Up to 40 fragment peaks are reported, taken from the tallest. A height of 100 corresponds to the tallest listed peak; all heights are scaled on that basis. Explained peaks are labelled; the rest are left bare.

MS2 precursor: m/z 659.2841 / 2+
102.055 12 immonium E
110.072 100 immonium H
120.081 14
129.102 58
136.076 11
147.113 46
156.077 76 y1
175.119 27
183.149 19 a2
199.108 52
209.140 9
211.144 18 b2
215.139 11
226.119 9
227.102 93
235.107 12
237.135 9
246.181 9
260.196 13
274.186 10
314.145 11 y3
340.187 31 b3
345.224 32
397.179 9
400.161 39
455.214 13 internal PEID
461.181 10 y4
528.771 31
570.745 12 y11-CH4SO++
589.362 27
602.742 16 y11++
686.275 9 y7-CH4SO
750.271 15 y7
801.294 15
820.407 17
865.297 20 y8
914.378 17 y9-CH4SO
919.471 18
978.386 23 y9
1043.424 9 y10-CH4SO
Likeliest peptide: IPEIDSSDM(+15.99)SAH 0.99
Mods: oxidation on M9; Intensity explained: 42%; Backbone bonds with an ion: 8 of 11; Protein: Filamin B (FLNB, A0A8C0PEU4); Residues: 2152-2163; Neutral mass: 1316.554 Da; Specificity: one end was not made by the enzyme

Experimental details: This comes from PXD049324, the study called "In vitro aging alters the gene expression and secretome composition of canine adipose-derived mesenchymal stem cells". Organism: Canis lupus familiaris. The peptides result from digestion with trypsin. These spectra were measured on Q Exactive Plus.